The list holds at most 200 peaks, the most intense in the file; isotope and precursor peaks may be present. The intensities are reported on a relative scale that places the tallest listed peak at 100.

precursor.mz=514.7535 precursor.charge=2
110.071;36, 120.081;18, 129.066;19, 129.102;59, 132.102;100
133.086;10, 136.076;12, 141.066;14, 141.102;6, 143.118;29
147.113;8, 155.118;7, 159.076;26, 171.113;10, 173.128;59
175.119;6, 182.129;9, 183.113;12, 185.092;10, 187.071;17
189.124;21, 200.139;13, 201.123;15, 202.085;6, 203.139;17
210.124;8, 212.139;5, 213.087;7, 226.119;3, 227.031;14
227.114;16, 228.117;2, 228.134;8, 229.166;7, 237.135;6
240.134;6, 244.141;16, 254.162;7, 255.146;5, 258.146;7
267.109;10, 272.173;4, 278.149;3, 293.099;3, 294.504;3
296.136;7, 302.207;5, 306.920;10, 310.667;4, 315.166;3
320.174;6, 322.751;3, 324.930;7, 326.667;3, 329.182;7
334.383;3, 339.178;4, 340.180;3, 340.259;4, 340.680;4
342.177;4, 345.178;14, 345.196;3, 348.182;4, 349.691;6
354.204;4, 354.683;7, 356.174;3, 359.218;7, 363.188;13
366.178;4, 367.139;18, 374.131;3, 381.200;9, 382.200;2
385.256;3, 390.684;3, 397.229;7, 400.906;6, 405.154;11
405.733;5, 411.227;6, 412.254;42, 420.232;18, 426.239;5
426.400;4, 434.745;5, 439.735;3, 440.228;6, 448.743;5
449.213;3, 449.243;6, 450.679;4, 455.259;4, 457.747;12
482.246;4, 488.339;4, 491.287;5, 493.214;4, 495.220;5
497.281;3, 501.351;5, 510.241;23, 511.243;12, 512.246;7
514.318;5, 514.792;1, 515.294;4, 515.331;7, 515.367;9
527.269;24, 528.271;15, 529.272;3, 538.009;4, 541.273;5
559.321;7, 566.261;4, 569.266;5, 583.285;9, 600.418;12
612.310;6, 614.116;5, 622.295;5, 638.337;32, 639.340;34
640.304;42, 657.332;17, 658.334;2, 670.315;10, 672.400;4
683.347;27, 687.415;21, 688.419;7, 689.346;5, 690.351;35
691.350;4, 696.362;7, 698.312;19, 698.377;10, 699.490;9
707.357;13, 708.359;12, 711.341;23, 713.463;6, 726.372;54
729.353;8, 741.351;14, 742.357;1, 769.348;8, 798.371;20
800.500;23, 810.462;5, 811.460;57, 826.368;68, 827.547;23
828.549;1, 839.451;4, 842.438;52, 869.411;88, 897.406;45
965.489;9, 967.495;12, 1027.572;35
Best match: GEPREEAGAL
Assignment confidence: almost certain
PTMs: none
Formula: C42H69N13O17
Error: -1.0 ppm
Share of listed intensity explained: 27%
Protein match: Hypoxia-inducible factor 1-alpha inhibitor (HIF1AN, Q9NWT6)
Position in protein: 14-23
Precursor neutral mass: 1027.492 Da
Stretches of unproven order: G1-E2, P3-R4
Peak identities: 132.102 y_1 | 869.411 a_9 | 826.368 b_8 | 842.438 y_8 | 897.406 b_9 | 640.304 int PREEAG | 159.076 a_2 | 798.371 a_8 | 698.312 b_6 | 187.071 b_2 | 203.139 y_2 | 741.351 a_7 | 670.315 a_6 | 583.285 int PREEA | 769.348 b_7 | 512.246 int EPRE | 440.228 b_4 | 569.266 b_5 | 541.273 a_5 | 742.357 a_7 13C

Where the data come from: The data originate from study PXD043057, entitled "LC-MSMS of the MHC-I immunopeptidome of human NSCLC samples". Sample origin: Homo sapiens. Experimental condition: material: lung tumor tissue; clinical group: non-small cell lung carcinoma; extract: MHC class I immunoprecipitation (W6/32), eluted peptides. Protease treatment was omitted before the peptides were measured. Which instrument? orbitrap.